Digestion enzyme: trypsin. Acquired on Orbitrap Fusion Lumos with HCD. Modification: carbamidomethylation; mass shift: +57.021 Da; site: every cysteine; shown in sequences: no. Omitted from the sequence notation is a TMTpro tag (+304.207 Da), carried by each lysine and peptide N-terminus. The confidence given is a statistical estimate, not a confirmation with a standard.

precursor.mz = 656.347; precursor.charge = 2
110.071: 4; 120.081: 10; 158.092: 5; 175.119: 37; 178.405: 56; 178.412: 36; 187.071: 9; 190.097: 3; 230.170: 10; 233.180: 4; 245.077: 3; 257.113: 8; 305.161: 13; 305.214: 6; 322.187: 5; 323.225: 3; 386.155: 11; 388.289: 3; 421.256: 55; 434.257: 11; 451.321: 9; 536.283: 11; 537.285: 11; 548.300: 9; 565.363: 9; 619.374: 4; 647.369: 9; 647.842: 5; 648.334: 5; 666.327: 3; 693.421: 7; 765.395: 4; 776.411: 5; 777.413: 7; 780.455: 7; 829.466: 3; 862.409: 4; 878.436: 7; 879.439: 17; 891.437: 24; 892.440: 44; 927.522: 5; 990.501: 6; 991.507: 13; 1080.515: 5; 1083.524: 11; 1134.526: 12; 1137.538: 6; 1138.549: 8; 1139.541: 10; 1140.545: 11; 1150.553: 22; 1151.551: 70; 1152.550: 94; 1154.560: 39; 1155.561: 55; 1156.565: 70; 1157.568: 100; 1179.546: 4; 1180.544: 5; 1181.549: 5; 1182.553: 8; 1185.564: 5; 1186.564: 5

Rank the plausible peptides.
- ENVEDVFR: 0.99

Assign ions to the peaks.
y(1): 175.119
y(2): 322.187
y(3): 421.256
y(4): 536.283
y(7): 878.436
b(1): 434.257
b(2): 548.300
b(3): 647.369
b(4): 776.411
b(5): 891.437
b(6): 990.501
y(1)-NH3: 158.092
y(2)-NH3: 305.161
a(3): 619.374
imm F: 120.081
intact tag: 305.214